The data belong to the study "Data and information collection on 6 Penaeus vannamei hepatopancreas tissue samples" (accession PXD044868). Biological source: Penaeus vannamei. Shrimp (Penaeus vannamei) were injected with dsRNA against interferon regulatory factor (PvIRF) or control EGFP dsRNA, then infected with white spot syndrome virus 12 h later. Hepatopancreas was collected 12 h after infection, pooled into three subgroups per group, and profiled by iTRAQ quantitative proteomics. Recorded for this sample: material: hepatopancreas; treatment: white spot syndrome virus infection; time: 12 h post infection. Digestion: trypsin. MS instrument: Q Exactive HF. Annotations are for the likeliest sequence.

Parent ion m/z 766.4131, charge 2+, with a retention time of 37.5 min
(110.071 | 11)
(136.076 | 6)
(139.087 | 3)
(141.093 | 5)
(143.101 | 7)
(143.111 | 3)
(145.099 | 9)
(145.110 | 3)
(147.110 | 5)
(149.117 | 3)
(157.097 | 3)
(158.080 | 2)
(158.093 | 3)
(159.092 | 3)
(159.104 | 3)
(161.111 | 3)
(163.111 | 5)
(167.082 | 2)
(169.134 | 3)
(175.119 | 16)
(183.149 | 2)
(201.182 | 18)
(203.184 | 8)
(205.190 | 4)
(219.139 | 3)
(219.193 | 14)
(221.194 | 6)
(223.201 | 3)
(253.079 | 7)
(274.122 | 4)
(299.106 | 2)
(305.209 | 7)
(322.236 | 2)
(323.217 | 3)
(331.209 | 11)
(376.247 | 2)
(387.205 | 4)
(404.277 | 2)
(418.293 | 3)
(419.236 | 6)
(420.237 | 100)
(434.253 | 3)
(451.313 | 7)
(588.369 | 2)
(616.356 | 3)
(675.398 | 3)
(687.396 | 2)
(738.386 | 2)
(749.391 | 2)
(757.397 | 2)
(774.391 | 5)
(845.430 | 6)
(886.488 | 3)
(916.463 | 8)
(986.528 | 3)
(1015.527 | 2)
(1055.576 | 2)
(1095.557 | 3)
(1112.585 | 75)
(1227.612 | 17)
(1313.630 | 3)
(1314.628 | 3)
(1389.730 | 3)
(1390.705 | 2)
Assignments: 175.119 [y1]; 331.209 [y3]; 774.391 [y7]; 845.430 [y8]; 916.463 [y9]; 1015.527 [y10]; 1112.585 [y11]; 420.237 [b1]; 616.356 [b3]; 687.396 [b4]; 886.488 [b7]; 158.093 [y1-NH3]; 1095.557 [y11-NH3]; 588.369 [a3]; 757.397 [precursor-H2O²⁺]; 157.097 [internal GV]; 159.092 [imm. W]
Best hit: (+304.21)-DPVAAGAWEGVR (confident, 99%)
Modified residues: an iTRAQ 8-plex tag on the N-terminus; Mass error: +1.2 ppm; Explained intensity: 53%; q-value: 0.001; Cleavage: one end was not made by the enzyme; Order taken from the database: G6-A7, W8-E9, G10-V11